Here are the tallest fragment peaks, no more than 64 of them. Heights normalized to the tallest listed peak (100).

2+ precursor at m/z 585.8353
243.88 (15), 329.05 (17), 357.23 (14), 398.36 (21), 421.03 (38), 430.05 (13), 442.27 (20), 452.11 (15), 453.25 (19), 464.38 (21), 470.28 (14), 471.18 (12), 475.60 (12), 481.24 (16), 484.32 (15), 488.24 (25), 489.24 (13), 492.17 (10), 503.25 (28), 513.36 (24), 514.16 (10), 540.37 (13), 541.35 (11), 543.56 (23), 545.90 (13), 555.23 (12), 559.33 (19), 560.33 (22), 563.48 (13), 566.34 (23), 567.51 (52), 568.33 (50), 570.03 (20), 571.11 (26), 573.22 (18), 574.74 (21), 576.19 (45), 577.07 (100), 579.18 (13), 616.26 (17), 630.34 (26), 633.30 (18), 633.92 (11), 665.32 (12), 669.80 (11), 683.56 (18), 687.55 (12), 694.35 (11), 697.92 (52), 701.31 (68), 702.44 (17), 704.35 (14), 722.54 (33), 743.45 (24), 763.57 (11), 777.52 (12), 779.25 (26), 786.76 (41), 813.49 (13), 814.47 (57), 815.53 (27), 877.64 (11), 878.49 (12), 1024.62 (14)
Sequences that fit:
* SGVLLAAAGHFK: 99%
Chemical formula: C54H87N15O14 | Mass error: +0.3 ppm | Backbone bonds with an ion: 8 of 11 | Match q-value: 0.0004 | Organism: Ceratopteris richardii | Residues the ladder does not order: S1-V3, G9-H10
What each peak is: 488.24 [y4] | 559.33 [y5 +A] | 630.34 [y6 +A] | 701.31 [y7 +A] | 814.47 [y8 +L] | 464.38 [y9^2 +L] | 357.23 [b4] | 470.28 [b5 +L] | 683.56 [b8 +AAA] | 877.64 [b10 +GH] | 1024.62 [b11 +F] | 665.32 [b8-H2O] | 442.27 [a5] | 577.07 [parent-H2O^2] | 702.44 [y7 iso1] | 815.53 [y8 iso1]

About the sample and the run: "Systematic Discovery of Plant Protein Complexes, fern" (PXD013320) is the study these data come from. The material is from Ceratopteris richardii. Sample details: run type: fraction series; material: frond extract; extract: native extract, size exclusion chromatography. The enzyme used for digestion was trypsin. Measured on Orbitrap Fusion. Fragment masses are of low resolution, good to about 0.5 m/z.